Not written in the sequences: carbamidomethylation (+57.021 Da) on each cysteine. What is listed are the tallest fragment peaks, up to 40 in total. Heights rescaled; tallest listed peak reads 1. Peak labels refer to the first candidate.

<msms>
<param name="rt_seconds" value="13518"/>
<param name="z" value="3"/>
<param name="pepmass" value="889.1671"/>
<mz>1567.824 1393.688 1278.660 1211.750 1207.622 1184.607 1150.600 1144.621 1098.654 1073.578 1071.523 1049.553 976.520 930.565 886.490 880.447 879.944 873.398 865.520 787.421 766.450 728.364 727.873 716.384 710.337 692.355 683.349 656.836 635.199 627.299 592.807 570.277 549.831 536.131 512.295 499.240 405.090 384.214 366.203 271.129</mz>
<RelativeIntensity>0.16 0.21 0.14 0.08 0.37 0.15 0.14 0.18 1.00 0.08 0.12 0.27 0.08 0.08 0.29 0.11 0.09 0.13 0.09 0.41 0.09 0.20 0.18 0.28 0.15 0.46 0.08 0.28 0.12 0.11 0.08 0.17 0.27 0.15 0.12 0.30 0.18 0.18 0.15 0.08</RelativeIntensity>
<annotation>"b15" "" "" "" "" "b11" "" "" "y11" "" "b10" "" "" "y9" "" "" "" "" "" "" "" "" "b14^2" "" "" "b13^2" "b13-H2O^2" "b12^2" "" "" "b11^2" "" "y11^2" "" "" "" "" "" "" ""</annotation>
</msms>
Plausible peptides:
1. SGPLSDRWTALQAALPATAQLLAVSK - 0.90
Modifications: none; Calculated mass: 2664.4599 Da; Mass error: +7.3 ppm; Matched intensity: 37%; Backbone bonds with an ion: 7 of 25; Neutral mass: 2664.479 Da; Order taken from the database: S1-A10, P16-A17, T18-K26

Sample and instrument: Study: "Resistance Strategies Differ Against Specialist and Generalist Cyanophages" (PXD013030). Sample details: organism: Synechococcus; treatment: cyanophage infection. The proteins underwent trypsin digestion. These are HCD spectra acquired on Q Exactive.